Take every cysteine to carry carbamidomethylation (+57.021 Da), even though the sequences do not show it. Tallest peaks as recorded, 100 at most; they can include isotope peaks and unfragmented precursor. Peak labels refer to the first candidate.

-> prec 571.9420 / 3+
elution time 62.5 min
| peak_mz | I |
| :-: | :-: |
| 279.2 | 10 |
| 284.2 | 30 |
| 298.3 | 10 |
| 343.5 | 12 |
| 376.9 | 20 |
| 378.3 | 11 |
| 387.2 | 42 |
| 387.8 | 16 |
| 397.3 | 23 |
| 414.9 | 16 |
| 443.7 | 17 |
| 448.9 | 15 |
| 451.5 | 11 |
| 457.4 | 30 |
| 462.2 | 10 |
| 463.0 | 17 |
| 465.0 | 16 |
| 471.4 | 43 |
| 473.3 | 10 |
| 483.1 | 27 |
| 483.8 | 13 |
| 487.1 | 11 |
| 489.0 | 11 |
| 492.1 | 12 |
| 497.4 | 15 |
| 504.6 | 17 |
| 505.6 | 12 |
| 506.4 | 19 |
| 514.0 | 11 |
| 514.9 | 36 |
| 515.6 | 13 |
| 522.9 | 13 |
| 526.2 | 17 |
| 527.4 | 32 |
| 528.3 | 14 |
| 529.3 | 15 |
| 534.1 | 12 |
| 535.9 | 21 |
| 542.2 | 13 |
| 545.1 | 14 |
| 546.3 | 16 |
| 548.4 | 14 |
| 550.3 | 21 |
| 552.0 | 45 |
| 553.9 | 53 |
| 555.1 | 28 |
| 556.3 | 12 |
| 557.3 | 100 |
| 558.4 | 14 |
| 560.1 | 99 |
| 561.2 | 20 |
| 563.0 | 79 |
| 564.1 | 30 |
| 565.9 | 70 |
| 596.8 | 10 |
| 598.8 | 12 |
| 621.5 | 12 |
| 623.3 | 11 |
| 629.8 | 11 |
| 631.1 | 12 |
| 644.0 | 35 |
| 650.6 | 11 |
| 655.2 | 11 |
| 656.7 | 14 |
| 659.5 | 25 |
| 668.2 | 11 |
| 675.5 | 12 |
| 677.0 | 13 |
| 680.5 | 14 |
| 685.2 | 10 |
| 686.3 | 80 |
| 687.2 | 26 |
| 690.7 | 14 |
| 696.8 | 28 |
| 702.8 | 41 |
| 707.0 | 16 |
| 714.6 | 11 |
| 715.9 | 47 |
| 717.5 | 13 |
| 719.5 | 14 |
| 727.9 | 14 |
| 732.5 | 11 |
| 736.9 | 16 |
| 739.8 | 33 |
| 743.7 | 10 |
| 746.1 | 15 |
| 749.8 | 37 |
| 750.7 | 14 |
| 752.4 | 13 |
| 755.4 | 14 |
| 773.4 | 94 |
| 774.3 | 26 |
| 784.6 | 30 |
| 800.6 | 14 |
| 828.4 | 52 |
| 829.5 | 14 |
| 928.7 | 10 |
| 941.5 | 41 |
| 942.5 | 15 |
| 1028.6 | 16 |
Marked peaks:
  284.2 y2
  397.3 y3
  557.3 y4
  686.3 y5
  773.4 y6
  387.2 y6^2
  443.7 y7^2
  623.3 y10^2
  680.5 y11^2
  736.9 y12^2
  828.4 b7
  414.9 b7^2
  941.5 b8
  471.4 b8^2
  1028.6 b9
  514.9 b9^2
  659.5 b11^2
  715.9 b12^2
  784.6 b13^2
  755.4 y6-18
  558.4 y4 M+1
  687.2 y5 M+1
  774.3 y6 M+1
  829.5 b7 M+1
  942.5 b8 M+1
Peptide matches:
- IKLNDEDLSECLHQ: very high, 99%
Modified residues: only the fixed ones
Formula: C71H116N20O27S
Calculated mass: 1712.8039 Da
Bond coverage: 10 of 13
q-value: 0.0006
From protein: Cubilin (CUBN, O60494)
Position in protein: 71-84
Species: Homo sapiens
Precursor neutral mass: 1712.804 Da
Peptide ends: one end was not made by the enzyme

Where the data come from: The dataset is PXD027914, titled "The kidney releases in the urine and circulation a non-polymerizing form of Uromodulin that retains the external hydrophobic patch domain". The sample under study is from Homo sapiens. Recorded for this sample: method: Orbitrap Fusion Lumos, trypsin digest, CID. Peptides were generated by digestion with trypsin. Fragmentation used: CID. Fragments were measured at unit resolution, so match them within 0.5 m/z.